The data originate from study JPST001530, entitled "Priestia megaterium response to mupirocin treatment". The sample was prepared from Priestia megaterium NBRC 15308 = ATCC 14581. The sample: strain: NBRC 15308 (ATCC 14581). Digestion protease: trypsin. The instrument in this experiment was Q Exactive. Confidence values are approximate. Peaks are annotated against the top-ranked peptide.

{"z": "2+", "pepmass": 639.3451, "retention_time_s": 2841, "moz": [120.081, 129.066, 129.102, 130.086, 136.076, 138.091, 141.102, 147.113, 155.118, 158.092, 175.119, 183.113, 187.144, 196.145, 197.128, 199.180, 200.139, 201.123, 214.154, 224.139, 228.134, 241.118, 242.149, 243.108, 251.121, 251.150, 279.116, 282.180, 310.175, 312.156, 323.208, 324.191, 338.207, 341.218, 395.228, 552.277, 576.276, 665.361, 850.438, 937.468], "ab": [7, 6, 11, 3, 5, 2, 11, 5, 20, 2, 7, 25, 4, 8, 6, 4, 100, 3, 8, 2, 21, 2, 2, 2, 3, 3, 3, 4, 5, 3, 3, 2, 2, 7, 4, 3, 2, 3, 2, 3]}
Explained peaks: 129.07 is internal-GA, 129.10 is y1-H2O, 130.09 is y1-NH3, 136.08 is Imm-Y, 147.11 is y1, 183.11 is internal-LS-H2O, 200.14 is a2, 201.12 is internal-LS, 214.15 is internal-QI-CO, 228.13 is b2, 242.15 is internal-QI, 243.11 is internal-NGA, 310.18 is y2, 323.21 is b3-H2O, 324.19 is b3-NH3, 341.22 is b3, 552.28 is y5, 665.36 is y6, 850.44 is y8, 937.47 is y9
Best hit: NILSGQINGAYK
Confidence: 99%
Formula: C56H92N16O18 | Explained intensity: 69% | Source protein: Putative NAD(P)H nitroreductase yodC (BG04_3605, A0A0B6AE56) | Protein positions: 110-121 | Order not fixed by the main ion series: N1-I2, G5-Q6, N8-A10